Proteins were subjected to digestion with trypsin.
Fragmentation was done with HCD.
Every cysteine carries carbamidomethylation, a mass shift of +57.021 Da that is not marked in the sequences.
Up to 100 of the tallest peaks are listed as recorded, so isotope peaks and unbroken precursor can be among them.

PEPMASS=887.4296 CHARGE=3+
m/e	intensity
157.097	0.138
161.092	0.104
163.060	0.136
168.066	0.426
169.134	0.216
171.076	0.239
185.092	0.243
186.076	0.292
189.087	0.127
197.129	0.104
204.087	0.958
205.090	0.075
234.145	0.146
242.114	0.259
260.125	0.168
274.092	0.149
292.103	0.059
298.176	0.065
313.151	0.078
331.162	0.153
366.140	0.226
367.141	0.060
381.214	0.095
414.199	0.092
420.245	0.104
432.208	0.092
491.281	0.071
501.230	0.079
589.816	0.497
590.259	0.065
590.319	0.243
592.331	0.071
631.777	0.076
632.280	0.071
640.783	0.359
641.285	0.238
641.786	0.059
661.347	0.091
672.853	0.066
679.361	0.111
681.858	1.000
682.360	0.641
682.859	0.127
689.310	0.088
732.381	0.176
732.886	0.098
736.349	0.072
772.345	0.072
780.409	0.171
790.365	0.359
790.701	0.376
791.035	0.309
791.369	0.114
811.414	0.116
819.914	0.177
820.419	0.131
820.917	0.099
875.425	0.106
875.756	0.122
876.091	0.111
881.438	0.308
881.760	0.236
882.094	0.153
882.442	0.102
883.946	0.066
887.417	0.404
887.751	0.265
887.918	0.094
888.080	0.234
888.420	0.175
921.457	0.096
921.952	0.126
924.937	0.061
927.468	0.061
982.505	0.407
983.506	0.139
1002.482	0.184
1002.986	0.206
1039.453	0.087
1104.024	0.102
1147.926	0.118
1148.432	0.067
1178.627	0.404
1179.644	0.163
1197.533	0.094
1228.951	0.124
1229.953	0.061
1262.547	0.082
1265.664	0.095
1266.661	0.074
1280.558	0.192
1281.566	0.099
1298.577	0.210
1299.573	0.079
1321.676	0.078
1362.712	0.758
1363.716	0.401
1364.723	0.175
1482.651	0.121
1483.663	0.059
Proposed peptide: TSAATSSTTSGSGTTPSPVTTTSTASVSK
Conf.: 99%
Theoretical neutral mass: 2659.2672 Da; Bonds covered: 16 of 28; Measured neutral mass: 2659.267 Da
Assigned peaks:
y(2) +SK 234.145
y(4) +SV 420.245
y(5) +A 491.281
y(6) +T 592.331
y(7) +S 679.361
y(8) +T 780.409
y(10) +TT 982.505
y(12) +PV 1178.627
y(12)++ 589.816
y(13) +S 1265.664
y(14) +P 1362.712
y(14)++ 681.858
y(15)++ +T 732.381
y(17)++ +GT 811.414
b(2) +TS 189.087
b(3) +A 260.125
b(4) +A 331.162
b(5) +T 432.208
b(12) 1039.453
b(14) +GT 1197.533
b(15) +T 1298.577
b(17) +PS 1482.651
y(7)-H2O 661.347
y(14)-H2O++ 672.853
b(2)-H2O 171.076
b(3)-H2O 242.114
b(4)-H2O 313.151
b(5)-H2O 414.199
b(6)-H2O 501.230
b(8)-H2O 689.310
b(9)-H2O 790.365
b(15)-H2O 1280.558
a(2) 161.092
p-NH3+++ 881.760
PS-CO internal 157.097
PV-CO internal 169.134
PS internal 185.092
PV internal 197.129
PVT internal 298.176
PSPV internal 381.214
y(12)++ isotope 590.319
y(14)++ isotope 682.360
y(14)++ 2nd isotope 682.859
y(15)++ isotope 732.886
b(9)-H2O isotope 791.369
p-NH3+++ isotope 882.094
y(10) isotope 983.506
y(13) isotope 1266.661
b(15)-H2O isotope 1281.566
b(15) isotope 1299.573
y(14) isotope 1363.716
y(14) 2nd isotope 1364.723
b(17) isotope 1483.663